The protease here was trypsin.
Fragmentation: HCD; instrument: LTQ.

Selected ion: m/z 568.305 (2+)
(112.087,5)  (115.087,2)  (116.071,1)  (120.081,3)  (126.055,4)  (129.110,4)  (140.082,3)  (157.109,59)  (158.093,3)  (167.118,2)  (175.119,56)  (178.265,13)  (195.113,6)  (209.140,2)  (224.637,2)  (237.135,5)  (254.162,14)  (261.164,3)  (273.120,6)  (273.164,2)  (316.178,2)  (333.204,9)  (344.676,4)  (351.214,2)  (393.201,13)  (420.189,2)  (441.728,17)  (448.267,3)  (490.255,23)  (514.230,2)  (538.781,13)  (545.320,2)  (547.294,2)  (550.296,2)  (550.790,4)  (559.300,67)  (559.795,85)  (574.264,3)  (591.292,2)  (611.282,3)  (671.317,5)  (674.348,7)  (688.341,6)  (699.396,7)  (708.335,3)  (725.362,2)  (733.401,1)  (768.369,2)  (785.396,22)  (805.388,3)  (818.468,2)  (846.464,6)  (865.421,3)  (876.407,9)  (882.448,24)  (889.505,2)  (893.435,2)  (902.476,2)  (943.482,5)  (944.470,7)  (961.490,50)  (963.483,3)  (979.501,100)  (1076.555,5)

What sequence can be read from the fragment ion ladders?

The neutral mass of the precursor (m/z 568.305, 2+) is 1134.595 Da.

The y ladder begins at 19.018 (water plus a proton) and is read from the C-terminus:
y1 175.119: +156.101 = R
y(n) 591.292: +416.173 = an unread stretch
y(n) 688.341: +97.049 = P
y(n) 785.396: +97.055 = P
y(n) 882.448: +97.052 = P
y(n) 979.501: +97.053 = P
Last y ion to whole peptide (MH+): 156.10 = R

b ladder as read from the N-terminus, with a proton (1.007) as the base:
b2 254.162: +253.155 = a gap that may be P + R (this step gives no order)
b3 351.214: +97.052 = P
b4 448.267: +97.053 = P
b5 545.320: +97.053 = P
b7 699.396: +154.076 = a gap that may be G + P (this step gives no order)
b8 846.464: +147.068 = F
b9 961.490: +115.026 = D
The whole peptide (MH+ - H2O) lies 156.10 above the last b ion, matching R

These steps get as far as RPPPP<gap 154.076>FDR, leaving the gaps open.

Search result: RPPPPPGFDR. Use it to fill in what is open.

The gap of 154.076 is PG, calculated 154.074.
Total: 1134.593 Da calculated, 1134.595 Da from the precursor.

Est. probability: 99%
Interpreted peaks:
ion	m/z
y9	979.50
p-17^2+	559.80
p-18^2+	559.30
y1-18	157.11
y1	175.12
b9	961.49
y8	882.45
y9^2+	490.26
y7	785.40
y8^2+	441.73
b2	254.16
y7^2+	393.20
b3-18	333.20
b9-17	944.47
b7	699.40
b8	846.46
y6	688.34
int(PP)	195.11
y2-17	273.12
b2-17	237.14
immonium R-17	112.09
b9-18	943.48
y6-17	671.32
y6^2+	344.68
b4	448.27
y1-17	158.09
y8-17	865.42
immonium F	120.08
int(PPPGFD)	611.28
y5-17	574.26
a8	818.47
y7-17	768.37
y5	591.29
b5	545.32
int(PP-28)	167.12
int(PPGFD)	514.23
b3	351.21
b5^2+	273.16
y3-17	420.19